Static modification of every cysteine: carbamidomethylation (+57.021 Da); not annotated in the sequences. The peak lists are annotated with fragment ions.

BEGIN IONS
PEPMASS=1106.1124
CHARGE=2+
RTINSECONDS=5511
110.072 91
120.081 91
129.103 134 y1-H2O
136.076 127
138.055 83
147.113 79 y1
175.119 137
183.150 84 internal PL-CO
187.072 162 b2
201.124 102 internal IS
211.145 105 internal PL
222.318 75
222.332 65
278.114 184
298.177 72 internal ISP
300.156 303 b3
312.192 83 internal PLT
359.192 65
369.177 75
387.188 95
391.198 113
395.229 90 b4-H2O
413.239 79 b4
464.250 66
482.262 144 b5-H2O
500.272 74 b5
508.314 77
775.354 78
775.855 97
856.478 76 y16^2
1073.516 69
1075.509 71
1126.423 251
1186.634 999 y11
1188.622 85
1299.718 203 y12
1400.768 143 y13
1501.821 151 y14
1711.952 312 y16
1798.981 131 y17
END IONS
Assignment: EGIISPLTTLPSEALQTEAIK, probability 90%
Chemical formula: C98H167N23O34
Intensity explained: 64%
Source protein: Pleckstrin homology domain-containing family H member 2 (PLEKHH2, Q8IVE3)
Taxon: Homo sapiens
Measured neutral mass: 2210.210 Da

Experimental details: Species sampled: Homo sapiens. The sample: material: kidney tissue; method: LC-MS/MS, Q Exactive HF. Proteins were digested with trypsin. Fragmentation | HCD.